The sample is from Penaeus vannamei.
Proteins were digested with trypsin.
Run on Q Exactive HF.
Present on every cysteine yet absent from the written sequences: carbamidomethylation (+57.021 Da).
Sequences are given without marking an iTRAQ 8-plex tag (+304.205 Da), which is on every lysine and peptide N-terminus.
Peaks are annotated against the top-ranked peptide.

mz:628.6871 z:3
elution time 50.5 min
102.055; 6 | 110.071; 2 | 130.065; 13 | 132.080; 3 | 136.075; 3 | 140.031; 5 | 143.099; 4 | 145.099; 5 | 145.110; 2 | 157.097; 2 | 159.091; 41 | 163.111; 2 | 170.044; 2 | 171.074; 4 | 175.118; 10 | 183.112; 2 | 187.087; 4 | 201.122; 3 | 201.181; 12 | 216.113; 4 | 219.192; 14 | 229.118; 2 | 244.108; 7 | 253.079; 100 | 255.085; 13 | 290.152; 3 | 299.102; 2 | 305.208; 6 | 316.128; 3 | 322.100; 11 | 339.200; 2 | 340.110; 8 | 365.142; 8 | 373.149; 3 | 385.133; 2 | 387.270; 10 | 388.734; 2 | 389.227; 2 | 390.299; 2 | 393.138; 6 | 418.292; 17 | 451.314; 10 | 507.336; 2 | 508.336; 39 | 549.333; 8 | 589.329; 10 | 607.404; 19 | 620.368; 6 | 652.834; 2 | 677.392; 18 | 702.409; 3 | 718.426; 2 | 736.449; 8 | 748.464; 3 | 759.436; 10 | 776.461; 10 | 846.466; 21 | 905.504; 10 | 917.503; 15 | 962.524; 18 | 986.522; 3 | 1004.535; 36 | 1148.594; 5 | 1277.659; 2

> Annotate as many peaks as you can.
451.314: y1
508.336: y2
607.404: y3
736.449: y4
418.292: b1
549.333: b2
620.368: b3
677.392: b4
776.461: b5
905.504: b6
962.524: b7
1148.594: b8
1277.659: b9
718.426: y4-H2O
390.299: a1
748.464: a5
373.149: int(EGW)
102.055: immonium E
159.091: immonium W
305.208: intact tag

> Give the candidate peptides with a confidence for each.
LMAGVEGWEVGK
Match probability: 99%

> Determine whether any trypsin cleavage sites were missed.
Missed cleavages: none.

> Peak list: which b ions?
b1, b2, b3, b4, b5, b6, b7, b8 and b9.